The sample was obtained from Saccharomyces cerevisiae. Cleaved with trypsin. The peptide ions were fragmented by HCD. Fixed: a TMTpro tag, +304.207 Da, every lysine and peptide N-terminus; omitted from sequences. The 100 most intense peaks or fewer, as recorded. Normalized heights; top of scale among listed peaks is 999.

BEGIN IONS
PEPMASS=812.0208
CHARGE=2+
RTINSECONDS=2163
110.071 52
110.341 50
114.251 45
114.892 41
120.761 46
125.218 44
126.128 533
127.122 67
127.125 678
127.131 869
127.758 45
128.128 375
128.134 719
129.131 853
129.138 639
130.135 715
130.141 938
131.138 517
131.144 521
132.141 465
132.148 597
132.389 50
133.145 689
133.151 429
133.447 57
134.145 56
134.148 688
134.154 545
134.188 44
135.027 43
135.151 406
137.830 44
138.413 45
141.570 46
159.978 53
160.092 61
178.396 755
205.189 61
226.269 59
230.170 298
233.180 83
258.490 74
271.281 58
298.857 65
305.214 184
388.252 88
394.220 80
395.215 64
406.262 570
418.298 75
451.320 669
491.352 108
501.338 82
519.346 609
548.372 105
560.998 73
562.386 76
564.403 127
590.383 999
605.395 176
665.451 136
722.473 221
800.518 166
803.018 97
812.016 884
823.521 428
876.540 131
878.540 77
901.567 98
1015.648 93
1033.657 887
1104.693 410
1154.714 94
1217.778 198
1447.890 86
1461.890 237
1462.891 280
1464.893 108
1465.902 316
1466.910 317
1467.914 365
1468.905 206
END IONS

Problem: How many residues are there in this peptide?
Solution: It contains 10 residues.

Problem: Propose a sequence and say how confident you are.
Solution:
- TIAPITGTIK: 99%

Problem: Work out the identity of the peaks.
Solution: 451.320 y1, 564.403 y2, 665.451 y3, 722.473 y4, 823.521 y5, 1033.657 y7, 1104.693 y8, 1217.778 y9, 406.262 b1, 519.346 b2, 590.383 b3, 800.518 b5, 901.567 b6, 1015.648 y7-H2O, 501.338 b2-H2O, 1154.714 b9-H2O, 491.352 a2, 562.386 a3, 803.018 p-H2O(2+), 812.016 p(2+), 305.214 cleaved tag, 126.128 reporter ion, 127.122 reporter ion, 127.125 reporter ion, 127.131 reporter ion, 128.128 reporter ion, 128.134 reporter ion, 129.131 reporter ion, 129.138 reporter ion, 130.135 reporter ion, 130.141 reporter ion, 131.138 reporter ion, 131.144 reporter ion, 132.141 reporter ion, 132.148 reporter ion, 133.145 reporter ion, 133.151 reporter ion, 134.145 reporter ion, 134.148 reporter ion, 134.154 reporter ion, 135.151 reporter ion

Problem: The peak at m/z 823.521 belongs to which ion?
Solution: Peak at m/z 823.521, assigned y5: the last 5 residues (TGTIK), charge 1+.

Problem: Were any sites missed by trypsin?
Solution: Missed cleavages: none.

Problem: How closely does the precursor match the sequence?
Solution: Theoretical m/z = 812.0205, thus error = +0.4 ppm.